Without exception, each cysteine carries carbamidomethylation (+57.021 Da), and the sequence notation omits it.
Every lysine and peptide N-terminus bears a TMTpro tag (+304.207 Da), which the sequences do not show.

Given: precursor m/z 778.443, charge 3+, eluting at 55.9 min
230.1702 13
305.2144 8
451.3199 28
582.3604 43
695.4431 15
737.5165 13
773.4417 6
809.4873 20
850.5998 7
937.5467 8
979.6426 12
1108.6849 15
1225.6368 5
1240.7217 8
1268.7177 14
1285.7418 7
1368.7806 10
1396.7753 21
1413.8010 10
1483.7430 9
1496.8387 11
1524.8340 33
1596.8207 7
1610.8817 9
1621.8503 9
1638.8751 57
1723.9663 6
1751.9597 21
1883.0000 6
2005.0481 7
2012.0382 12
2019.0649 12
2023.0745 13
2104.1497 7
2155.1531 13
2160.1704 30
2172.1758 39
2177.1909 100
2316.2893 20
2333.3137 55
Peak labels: 451.3199 -> y1 | 582.3604 -> y2 | 695.4431 -> y3 | 809.4873 -> y4 | 937.5467 -> y5 | 1225.6368 -> y7 | 737.5165 -> b1 | 850.5998 -> b2 | 979.6426 -> b3 | 1108.6849 -> b4 | 1268.7177 -> b5 | 1396.7753 -> b6 | 1524.8340 -> b7 | 1638.8751 -> b8 | 1751.9597 -> b9 | 1883.0000 -> b10 | 1621.8503 -> b8-NH3 | 1240.7217 -> a5 | 1368.7806 -> a6 | 1496.8387 -> a7 | 1610.8817 -> a8 | 1723.9663 -> a9 | 2333.3137 -> p | 305.2144 -> whole tag
Best match: KIEECQQNIMK, almost certain
Modified residues: only the fixed ones | Molecular formula: C82[13C]21H176N20[15N]6O29S2 | Theoretical neutral mass: 2332.3065 Da | Matched intensity: 58% | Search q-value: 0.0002

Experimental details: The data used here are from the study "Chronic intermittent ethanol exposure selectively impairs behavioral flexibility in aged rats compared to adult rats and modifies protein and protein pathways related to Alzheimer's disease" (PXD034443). Sample: Rattus norvegicus. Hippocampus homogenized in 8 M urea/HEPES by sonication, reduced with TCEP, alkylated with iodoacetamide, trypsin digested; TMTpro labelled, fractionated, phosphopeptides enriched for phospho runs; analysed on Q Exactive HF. The sample: material: hippocampus; time: young adult (8 weeks old at start); tmt mix: ethanol gavage and water gavage rats; fraction: 6. Proteins were proteolysed with trypsin. Spectra were acquired on Q Exactive HF.